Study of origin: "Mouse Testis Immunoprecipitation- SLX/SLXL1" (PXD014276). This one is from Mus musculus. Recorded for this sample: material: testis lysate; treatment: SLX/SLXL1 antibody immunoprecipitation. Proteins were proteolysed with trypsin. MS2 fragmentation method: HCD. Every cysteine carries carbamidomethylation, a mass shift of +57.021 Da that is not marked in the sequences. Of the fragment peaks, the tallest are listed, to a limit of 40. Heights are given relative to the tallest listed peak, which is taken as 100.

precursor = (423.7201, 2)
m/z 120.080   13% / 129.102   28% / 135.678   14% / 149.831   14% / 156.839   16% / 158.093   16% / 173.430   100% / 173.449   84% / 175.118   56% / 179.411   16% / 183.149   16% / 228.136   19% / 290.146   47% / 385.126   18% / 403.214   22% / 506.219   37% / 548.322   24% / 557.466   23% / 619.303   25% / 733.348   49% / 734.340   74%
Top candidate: INISEDR
Confidence in the match: secure
Elemental formula: C34H59N11O14; Matched intensity: 35%; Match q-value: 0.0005; Precursor neutral mass: 845.426 Da; Stretches of unproven order: S4-E5
Fragment assignments:
mz,ion
158.093,y1-17
175.118,y1
228.136,b2
290.146,y2
506.219,y4
619.303,y5
733.348,y6